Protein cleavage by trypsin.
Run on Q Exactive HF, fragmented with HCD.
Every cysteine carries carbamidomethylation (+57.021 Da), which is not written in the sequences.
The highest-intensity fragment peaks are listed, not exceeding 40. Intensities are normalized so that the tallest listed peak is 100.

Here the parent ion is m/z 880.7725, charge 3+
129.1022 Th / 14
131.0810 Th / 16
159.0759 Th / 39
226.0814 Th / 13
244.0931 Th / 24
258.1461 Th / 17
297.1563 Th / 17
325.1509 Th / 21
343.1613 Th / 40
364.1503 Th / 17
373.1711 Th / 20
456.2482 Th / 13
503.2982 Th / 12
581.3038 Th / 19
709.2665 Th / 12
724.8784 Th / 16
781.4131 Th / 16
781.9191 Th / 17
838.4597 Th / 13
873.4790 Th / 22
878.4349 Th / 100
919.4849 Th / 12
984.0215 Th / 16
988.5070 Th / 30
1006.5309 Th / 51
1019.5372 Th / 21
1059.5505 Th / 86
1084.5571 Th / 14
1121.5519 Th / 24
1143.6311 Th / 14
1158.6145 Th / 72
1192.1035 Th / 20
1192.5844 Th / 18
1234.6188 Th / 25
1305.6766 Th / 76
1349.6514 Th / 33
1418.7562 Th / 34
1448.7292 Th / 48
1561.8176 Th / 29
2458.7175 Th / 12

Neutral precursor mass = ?
The calculation (m/z − 1.00728) × 3 returns 2639.296 Da.

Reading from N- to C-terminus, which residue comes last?
Arginine (R)

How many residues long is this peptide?
24 residues.

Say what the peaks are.
| m/z | ion |
|---|---|
| 131.08 | a2 |
| 159.08 | b2 |
| 258.15 | b3 |
| 364.15 | int AEY |
| 373.17 | b4 |
| 581.30 | y5 |
| 724.88 | y13(2+) |
| 781.41 | y14(2+) |
| 781.92 | y14(2+) isotope |
| 878.43 | y8 |
| 919.48 | y16(2+) |
| 984.02 | y17(2+) |
| 988.51 | y9-H2O |
| 1006.53 | y9 |
| 1019.54 | y18(2+) |
| 1121.55 | y10 |
| 1192.10 | y21(2+) |
| 1192.58 | b11 |
| 1234.62 | y11 |
| 1349.65 | y12 |
| 1448.73 | y13 |
| 1561.82 | y14 |

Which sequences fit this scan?
TGVDTEAEYIIVDLDKPAETTGFR (confidence 99%)

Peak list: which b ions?
b2, b3, b4 and b11.

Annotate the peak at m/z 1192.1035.
It is y21(2+) at m/z 1192.1035: the last 21 residues (DTEAEYIIVDLDKPAETTGFR), charge 2+.

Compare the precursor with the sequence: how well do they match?
We calculate m/z 880.7728, so the error is -0.4 ppm.